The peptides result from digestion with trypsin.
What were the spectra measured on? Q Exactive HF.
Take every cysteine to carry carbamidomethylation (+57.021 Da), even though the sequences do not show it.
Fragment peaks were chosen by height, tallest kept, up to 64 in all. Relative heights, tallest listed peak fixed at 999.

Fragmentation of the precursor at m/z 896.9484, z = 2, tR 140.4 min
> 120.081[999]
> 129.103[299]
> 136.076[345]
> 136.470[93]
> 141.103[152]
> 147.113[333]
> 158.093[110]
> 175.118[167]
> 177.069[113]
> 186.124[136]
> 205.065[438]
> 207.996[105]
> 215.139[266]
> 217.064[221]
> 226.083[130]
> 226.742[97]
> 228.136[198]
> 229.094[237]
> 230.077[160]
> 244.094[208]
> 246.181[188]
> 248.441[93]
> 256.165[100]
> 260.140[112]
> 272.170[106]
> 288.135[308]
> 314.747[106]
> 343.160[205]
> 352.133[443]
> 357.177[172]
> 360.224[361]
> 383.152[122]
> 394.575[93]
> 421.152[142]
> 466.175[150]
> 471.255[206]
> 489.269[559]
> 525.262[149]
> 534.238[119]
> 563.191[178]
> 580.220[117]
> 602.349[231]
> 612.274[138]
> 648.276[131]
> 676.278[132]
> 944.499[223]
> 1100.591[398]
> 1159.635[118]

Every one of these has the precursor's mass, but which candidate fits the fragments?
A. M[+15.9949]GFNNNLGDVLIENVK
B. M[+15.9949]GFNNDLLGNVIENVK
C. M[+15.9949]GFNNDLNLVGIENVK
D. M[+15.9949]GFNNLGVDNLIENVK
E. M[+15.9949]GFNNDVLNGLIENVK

D, which is M[+15.9949]GFNNLGVDNLIENVK.

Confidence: confident
Marked peaks: 120.081 imm. F, 129.103 y1-H2O, 147.113 y1, 177.069 a2, 205.065 b2, 226.083 internal EN-H2O, 228.136 internal NL, 229.094 internal NN, 230.077 internal DN, 244.094 internal EN, 246.181 y2, 288.135 b3-CH4SO, 343.160 internal DNL, 352.133 b3, 357.177 internal IEN, 360.224 y3, 466.175 b4, 471.255 y4-H2O, 489.269 y4, 563.191 b5-NH3, 580.220 b5, 602.349 y5, 676.278 b6-NH3, 944.499 y8, 1100.591 y10